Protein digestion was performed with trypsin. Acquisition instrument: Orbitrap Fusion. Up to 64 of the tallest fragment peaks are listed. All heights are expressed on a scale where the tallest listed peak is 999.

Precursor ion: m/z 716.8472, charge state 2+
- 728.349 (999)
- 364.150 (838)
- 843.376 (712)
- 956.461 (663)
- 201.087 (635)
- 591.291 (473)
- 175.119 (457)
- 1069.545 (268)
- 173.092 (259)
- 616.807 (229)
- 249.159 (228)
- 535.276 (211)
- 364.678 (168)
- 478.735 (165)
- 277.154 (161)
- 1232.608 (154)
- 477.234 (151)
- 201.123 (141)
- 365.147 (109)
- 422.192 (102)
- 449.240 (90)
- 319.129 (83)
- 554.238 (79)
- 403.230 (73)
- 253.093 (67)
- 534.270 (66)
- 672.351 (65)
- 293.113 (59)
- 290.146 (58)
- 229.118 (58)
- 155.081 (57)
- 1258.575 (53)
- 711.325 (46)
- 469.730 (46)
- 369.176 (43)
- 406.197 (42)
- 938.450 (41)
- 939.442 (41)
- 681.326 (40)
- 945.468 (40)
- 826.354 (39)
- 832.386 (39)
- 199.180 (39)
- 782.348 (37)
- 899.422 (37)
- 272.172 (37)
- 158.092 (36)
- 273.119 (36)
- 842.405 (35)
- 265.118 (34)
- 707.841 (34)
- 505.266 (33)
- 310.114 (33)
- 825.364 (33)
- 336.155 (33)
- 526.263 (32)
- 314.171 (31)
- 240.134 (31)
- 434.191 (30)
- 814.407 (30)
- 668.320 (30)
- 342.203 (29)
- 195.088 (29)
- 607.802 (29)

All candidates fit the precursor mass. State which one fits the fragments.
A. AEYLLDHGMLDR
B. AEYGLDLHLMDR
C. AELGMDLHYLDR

A.

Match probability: 0.99
Fragment ions:
728.349,y6
364.150,b3
843.376,y7
956.461,y8
201.087,b2
591.291,y5
175.119,y1
1069.545,y9
173.092,a2
616.807,y10^2+
249.159,internal YL-28
535.276,y9^2+
364.678,y6^2+
478.735,y8^2+
277.154,internal YL
1232.608,y10
477.234,b4
201.123,internal LD-28
422.192,y7^2+
449.240,a4
403.230,y3
253.093,internal DH
534.270,y4
293.113,internal EY
290.146,y2
229.118,internal LD
1258.575,b11
711.325,y6-17
469.730,y8-18^2+
406.197,internal EYL
938.450,y8-18
939.442,y8-17
681.326,y11^2+
826.354,y7-17
899.422,b8
158.092,y1-17
273.119,y2-17
842.405,b7
265.118,internal EY-28
707.841,precursor-18^2+
505.266,internal YLLD
310.114,internal DHG
825.364,y7-18
336.155,a3
814.407,a7
342.203,internal LLD
195.088,internal HG
607.802,y10-18^2+